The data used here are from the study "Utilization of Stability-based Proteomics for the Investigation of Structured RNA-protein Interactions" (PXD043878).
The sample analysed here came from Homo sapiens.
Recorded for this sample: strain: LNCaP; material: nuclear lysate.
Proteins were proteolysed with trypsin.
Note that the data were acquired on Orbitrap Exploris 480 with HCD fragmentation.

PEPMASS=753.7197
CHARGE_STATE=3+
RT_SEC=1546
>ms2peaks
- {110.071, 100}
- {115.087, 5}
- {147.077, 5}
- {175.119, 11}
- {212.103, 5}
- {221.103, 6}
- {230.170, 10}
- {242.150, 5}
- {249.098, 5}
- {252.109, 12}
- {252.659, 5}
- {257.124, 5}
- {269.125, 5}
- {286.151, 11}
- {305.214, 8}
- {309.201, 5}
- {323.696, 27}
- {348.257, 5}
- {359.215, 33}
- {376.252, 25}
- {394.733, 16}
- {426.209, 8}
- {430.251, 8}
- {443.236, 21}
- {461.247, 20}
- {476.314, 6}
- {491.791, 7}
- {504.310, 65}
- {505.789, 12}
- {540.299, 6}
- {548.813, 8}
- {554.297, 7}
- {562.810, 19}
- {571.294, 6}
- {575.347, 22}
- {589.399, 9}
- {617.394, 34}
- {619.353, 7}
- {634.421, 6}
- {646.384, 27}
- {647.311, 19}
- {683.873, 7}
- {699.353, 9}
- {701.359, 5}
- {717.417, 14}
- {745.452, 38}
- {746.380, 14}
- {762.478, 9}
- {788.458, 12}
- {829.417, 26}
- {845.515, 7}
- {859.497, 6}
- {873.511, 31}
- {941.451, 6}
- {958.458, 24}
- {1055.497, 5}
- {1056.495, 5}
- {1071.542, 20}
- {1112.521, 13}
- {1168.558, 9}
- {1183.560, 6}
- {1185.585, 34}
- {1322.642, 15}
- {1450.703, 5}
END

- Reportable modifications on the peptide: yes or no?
  Yes. Modification(s): a TMTpro tag on the N-terminus and oxidation on M10.

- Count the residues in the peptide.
  A total of 17 residues.

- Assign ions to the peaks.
  147.077 = y1 +Q; 461.247 = y4 +GTR; 647.311 = y6 +GE; 746.380 = y7 +V; 376.252 = b1 +(tmtpro)-A; 504.310 = b2 +Q; 617.394 = b3 +L; 745.452 = b4 +Q; 873.511 = b5 +Q; 505.789 = b6++ +H; 562.810 = b7++ +N; 619.353 = b8++ +L; 683.873 = b9++ +E; 286.151 = y2-NH3; 443.236 = y4-H2O; 829.417 = y8-CH4SO; 958.458 = y9-CH4SO; 1071.542 = y10-CH4SO; 1185.585 = y11-CH4SO; 1322.642 = y12-CH4SO; 1450.703 = y13-CH4SO; 554.297 = b7-NH3++; 348.257 = a1; 476.314 = a2; 589.399 = a3; 845.515 = a5; 242.150 = internal QL; 252.109 = internal HN; 257.124 = internal QQ; 110.071 = H immonium; 305.214 = cleaved tag

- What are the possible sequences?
  (tmtpro)-AQLQQHNLEM(ox)VGEGTRQ - 99%

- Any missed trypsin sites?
  1, after R16.

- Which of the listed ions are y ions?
  y1, y4, y6 and y7.

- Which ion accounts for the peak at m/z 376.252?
  m/z 376.252 = b1; the first residue (A), charge 1+.